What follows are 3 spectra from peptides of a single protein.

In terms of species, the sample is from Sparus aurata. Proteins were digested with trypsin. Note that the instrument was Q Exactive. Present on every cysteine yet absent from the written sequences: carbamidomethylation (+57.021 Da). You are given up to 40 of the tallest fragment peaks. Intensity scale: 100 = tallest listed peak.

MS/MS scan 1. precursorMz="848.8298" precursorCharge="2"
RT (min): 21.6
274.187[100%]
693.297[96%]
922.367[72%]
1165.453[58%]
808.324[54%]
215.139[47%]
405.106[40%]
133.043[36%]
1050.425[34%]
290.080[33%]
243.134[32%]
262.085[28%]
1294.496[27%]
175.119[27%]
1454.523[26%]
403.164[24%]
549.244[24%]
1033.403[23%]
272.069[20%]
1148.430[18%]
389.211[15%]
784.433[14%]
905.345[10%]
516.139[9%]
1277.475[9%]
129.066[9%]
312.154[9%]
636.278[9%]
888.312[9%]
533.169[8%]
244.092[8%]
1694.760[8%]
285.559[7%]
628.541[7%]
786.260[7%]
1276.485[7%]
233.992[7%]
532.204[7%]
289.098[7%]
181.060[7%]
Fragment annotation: y1 at 175.119; y2 at 274.187; y3 at 389.211; y4 at 549.244; y5 at 636.278; y6 at 693.297; y7 at 808.324; y8 at 922.367; y9 at 1050.425; y10 at 1165.453; y11 at 1294.496; y12 at 1454.523; b2 at 243.134; b3 at 403.164; b4 at 532.204; y8-NH3 at 905.345; y9-NH3 at 1033.403; y11-H2O at 1276.485; y11-NH3 at 1277.475; a2 at 215.139; internal-DQ at 244.092; internal-EC-CO at 262.085; internal-EC-H2O at 272.069; internal-EC at 290.080; internal-CED at 405.106; internal-CEDQ at 533.169; immonium C(cam) at 133.043
Candidate: IECEDQNDGSCDVR
Reliability: near certain

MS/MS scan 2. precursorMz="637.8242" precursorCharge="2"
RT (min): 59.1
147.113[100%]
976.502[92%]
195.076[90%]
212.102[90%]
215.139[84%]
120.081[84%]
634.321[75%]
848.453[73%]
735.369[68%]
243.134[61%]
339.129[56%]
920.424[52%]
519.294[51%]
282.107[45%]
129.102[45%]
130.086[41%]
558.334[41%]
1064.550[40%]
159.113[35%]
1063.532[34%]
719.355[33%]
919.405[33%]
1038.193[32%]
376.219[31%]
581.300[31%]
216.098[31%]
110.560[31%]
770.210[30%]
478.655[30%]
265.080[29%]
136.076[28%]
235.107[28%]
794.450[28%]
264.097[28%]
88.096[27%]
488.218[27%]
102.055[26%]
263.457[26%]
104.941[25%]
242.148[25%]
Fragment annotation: y1 at 147.113; y4 at 519.294; y5 at 634.321; y6 at 735.369; y7 at 848.453; y9 at 976.502; b2 at 212.102; y1-H2O at 129.102; y1-NH3 at 130.086; b2-NH3 at 195.076; b3-NH3 at 282.107; b4-NH3 at 339.129; internal-LT at 215.139; internal-SGA at 216.098; internal-GAL at 242.148; internal-DCLV at 488.218
Candidate: NPSGALTDCLVK
Reliability: near certain

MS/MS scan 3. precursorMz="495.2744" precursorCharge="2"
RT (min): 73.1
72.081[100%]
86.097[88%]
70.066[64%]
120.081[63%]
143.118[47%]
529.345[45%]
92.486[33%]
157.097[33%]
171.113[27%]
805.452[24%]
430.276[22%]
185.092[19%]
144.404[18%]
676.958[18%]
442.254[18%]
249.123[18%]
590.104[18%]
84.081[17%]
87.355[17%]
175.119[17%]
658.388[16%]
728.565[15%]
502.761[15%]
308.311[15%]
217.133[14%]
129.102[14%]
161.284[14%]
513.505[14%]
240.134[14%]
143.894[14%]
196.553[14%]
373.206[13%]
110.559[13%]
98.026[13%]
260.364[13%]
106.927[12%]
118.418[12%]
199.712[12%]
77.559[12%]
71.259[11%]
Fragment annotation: y1 at 175.119; y4 at 430.276; y5 at 529.345; y6 at 658.388; y7 at 805.452; b2 at 185.092; a2 at 157.097; immonium P at 70.066; immonium V at 72.081; immonium F at 120.081
Candidate: SPFEVVVGR
Reliability: near certain

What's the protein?
Filamin B (FLNB, A0A671XTP3).